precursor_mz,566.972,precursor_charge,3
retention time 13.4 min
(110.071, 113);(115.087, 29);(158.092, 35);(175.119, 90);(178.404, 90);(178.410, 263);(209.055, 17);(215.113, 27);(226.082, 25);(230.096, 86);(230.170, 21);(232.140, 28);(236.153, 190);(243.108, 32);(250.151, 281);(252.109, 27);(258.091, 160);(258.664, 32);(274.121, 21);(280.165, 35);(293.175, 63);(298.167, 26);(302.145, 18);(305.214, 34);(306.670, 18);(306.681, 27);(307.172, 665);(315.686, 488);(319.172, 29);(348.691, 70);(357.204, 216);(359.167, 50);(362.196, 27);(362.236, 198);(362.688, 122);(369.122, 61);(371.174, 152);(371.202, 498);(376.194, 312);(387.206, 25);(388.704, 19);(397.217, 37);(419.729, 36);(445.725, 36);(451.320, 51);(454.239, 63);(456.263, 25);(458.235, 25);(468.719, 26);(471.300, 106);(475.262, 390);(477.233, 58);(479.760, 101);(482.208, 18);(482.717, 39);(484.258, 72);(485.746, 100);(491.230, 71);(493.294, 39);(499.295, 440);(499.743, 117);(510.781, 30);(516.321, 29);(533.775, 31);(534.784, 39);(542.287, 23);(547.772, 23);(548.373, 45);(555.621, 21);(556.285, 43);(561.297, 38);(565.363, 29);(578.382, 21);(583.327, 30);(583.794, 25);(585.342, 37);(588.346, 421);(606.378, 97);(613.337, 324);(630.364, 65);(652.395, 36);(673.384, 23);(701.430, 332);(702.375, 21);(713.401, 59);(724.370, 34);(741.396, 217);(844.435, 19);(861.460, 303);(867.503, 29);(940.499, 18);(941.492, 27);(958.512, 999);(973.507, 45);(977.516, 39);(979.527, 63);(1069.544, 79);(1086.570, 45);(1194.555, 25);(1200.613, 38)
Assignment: (tmtpro)-GHNQPC(cam)LLVGSGR (99%)
Formula: C65[13C]7H120N22[15N]2O21S | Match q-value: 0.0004 | Protein's organism: Homo sapiens | Neutral mass: 1697.894 Da
Annotated peaks:
- 110.071: Imm-H
- 158.092: y1-NH3
- 175.119: y1
- 215.113: y2-NH3
- 230.096: PC(cam)-CO internal
- 232.140: y2
- 243.108: NQ internal
- 250.151: b2(2+)
- 252.109: HN internal
- 258.091: PC(cam) internal
- 274.121: C(cam)L internal
- 298.167: b3-H2O(2+)
- 302.145: y3-NH3
- 305.214: tag ion
- 307.172: b3(2+)
- 319.172: y3
- 359.167: y4-NH3
- 362.196: b4-H2O(2+)
- 362.236: b1
- 362.688: b4-NH3(2+)
- 371.174: PC(cam)L internal
- 371.202: b4(2+)
- 376.194: y4
- 387.206: C(cam)LL internal
- 419.729: b5(2+)
- 458.235: y5-NH3
- 471.300: a2
- 475.262: y5
- 479.760: y9(2+)
- 484.258: PC(cam)LL internal
- 491.230: b6-NH3(2+)
- 499.295: b2
- 499.743: b6(2+)
- 534.784: y10-H2O(2+)
- 547.772: b7-NH3(2+)
- 556.285: b7(2+)
- 561.297: parent-NH3(3+)
- 583.327: PC(cam)LLV internal
- 585.342: a3
- 588.346: y6
- 613.337: b3
- 701.430: y7
- 713.401: a4
- 724.370: b4-NH3
- 741.396: b4
- 844.435: y8-NH3
- 861.460: y8
- 940.499: y9-H2O
- 941.492: y9-NH3
- 958.512: y9
- 1069.544: y10-NH3
- 1086.570: y10
- 1200.613: y11

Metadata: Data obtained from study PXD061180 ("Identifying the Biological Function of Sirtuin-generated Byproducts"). Sampled organism(s): Homo sapiens. Cleaved with trypsin. Measured on Orbitrap Fusion Lumos (HCD).